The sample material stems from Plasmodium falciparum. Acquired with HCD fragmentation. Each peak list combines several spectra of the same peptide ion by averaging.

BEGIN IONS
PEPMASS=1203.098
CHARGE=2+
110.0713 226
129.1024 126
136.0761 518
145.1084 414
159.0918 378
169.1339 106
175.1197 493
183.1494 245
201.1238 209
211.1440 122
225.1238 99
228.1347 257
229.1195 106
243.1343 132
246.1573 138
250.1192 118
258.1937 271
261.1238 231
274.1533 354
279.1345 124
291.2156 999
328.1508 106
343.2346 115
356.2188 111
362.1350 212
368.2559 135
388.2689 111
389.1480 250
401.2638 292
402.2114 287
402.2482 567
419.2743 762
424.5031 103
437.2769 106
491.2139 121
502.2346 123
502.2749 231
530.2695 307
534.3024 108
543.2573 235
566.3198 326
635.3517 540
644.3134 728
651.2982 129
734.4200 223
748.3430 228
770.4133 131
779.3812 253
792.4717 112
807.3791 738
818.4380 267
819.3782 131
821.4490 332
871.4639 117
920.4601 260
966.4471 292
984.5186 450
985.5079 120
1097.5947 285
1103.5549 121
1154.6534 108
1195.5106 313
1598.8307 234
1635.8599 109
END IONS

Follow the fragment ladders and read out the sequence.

The precursor sits at m/z 1203.098 with charge 2+, so the neutral mass is 2404.181 Da.

y ladder from the C-terminus, baseline water + proton = 19.018:
y1 291.2156: +272.1978 = K(+144.10)
y2 419.2743: +128.0587 = Q
y3 534.3024: +115.0281 = D
y4 635.3517: +101.0493 = T
y5 734.4200: +99.0683 = V
y6 821.4490: +87.0290 = S
y7 984.5186: +163.0696 = Y
y8 1097.5947: +113.0761 = L/I
y? 1598.8307: +501.2360 = a gap (residues unknown)
The last y ion falls 806.36 short of MH+, which corresponds to a gap (residues unknown)

b series | from N-terminus | start H+ (1.007):
b1 274.1533: +273.1460 = E with the terminal +144.10
b2 402.2114: +128.0581 = Q
b3 530.2695: +128.0581 = Q
b4 644.3134: +114.0439 = N
b5 807.3791: +163.0657 = Y
b6 920.4601: +113.0810 = L/I
b? 1195.5106: +275.0505 = a gap (residues unknown)

The complement of y 1097.5947 lies 113.09 from b 1195.5106: L/I

So far the sequence reads [+144.1021]-EQQNYL{275.0505}LLYSVTDQK[+144.1021], with masses in place of the unread parts. Each L may be isoleucine.

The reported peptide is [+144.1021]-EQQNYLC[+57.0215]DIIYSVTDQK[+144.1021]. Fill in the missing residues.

275.0505 = C[+57.0215]D (calculated 275.058)
Whole peptide: calculated 2404.182 Da, measured 2404.181.

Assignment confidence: 99%
Identified fragments:
136.0761  imm(Y)
145.1084  cleaved tag
201.1238  internal VT
229.1195  internal DI
246.1573  a1
274.1533  b1
291.2156  y1
389.1480  internal LC[+57.0215]D
401.2638  y2-H2O
402.2114  b2
402.2482  y2-NH3
419.2743  y2
502.2346  internal LC[+57.0215]DI
502.2749  a3
530.2695  b3
534.3024  y3
635.3517  y4
644.3134  b4
734.4200  y5
779.3812  a5
807.3791  b5
821.4490  y6
920.4601  b6
984.5186  y7
985.5079  y7 iso1
1097.5947  y8
1195.5106  b8
1598.8307  y12